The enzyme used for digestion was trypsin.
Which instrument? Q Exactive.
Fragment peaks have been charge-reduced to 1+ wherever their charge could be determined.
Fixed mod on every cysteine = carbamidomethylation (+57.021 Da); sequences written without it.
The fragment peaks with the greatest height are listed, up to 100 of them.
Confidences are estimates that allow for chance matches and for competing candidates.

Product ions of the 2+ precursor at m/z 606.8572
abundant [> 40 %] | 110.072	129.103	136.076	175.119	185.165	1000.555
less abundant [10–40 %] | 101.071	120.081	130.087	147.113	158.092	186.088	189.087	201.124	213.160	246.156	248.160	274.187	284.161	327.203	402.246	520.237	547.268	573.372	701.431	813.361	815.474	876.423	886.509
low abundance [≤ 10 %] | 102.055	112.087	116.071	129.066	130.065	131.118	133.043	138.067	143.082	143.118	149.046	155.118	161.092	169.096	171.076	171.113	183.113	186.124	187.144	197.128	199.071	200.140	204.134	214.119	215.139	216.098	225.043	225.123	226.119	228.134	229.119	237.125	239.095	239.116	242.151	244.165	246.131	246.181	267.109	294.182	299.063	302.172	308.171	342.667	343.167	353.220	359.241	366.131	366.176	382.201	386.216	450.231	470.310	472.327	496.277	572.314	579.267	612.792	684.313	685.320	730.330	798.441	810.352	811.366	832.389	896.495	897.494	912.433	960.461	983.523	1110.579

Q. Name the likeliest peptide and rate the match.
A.
* LVNANQTLLAR, almost certain, 99%

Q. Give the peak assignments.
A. 101.071 immonium Q | 112.087 immonium R-NH3 | 158.092 y1-NH3 | 175.119 y1 | 185.165 a2 | 213.160 b2 | 246.156 y2 | 327.203 b3 | 359.241 y3 | 472.327 y4 | 573.372 y5 | 701.431 y6 | 798.441 y7-NH3 | 815.474 y7 | 886.509 y8 | 983.523 y9-NH3 | 1000.555 y9

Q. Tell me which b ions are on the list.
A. b2 and b3.